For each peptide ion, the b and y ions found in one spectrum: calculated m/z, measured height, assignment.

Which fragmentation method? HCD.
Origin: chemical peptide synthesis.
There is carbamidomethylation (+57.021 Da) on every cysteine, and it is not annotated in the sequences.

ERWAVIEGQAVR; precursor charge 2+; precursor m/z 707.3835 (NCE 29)
-----
1239.648:16 "b11"
1140.580:10 "b10"
1128.616:30 "y10"
1069.542:3 "b9"
942.537:8 "y9"
884.462:19 "b7"
871.500:11 "y8"
772.431:15 "y7"
755.420:10 "b6"
659.347:8 "y6"
642.862:100 "y11++"
642.336:5 "b5"
530.305:22 "y5"
286.151:12 "b2"
175.119:22 "y1"
-----

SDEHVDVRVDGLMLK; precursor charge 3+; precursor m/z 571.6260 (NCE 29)
-----
1453.674:2 "b13"
1322.634:3 "b12"
813.419:5 "y14++"
783.883:4 "b14++"
775.438:6 "y7"
755.906:7 "y13++"
727.341:21 "b13++"
691.385:15 "y12++"
683.263:39 "b6"
661.820:29 "b12++"
622.855:15 "y11++"
605.278:8 "b11++"
576.768:3 "b10++"
573.321:10 "y10++"
568.236:5 "b5"
561.343:4 "y5"
515.807:100 "y9++"
469.168:11 "b4"
332.109:1 "b3"
260.197:12 "y2"
203.066:8 "b2"
147.113:20 "y1"
-----

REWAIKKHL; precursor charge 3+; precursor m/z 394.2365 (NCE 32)
-----
912.541:20 "b7"
784.446:20 "b6"
709.472:2 "y6"
656.352:15 "b5"
638.435:7 "y5"
543.267:100 "b4"
525.351:29 "y4"
472.230:47 "b3"
456.774:5 "b7++"
397.256:17 "y3"
355.240:1 "y6++"
319.721:3 "y5++"
286.151:32 "b2"
269.161:83 "y2"
263.179:3 "y4++"
236.619:5 "b3++"
132.102:16 "y1"
-----

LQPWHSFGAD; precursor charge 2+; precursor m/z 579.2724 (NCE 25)
-----
953.463:1 "b8"
916.395:100 "y8"
896.441:1 "b7"
819.342:1 "y7"
633.263:5 "y6"
512.754:3 "b9++"
458.701:32 "y8++"
262.103:1 "y3"
242.150:58 "b2"
205.082:1 "y2"
134.045:2 "y1"
-----

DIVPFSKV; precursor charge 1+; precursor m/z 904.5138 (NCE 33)
-----
676.403:9 "y6"
659.340:1 "b6"
577.334:100 "y5"
480.282:9 "y4"
425.239:5 "b4"
333.213:33 "y3"
328.187:10 "b3"
246.181:17 "y2"
229.118:31 "b2"
-----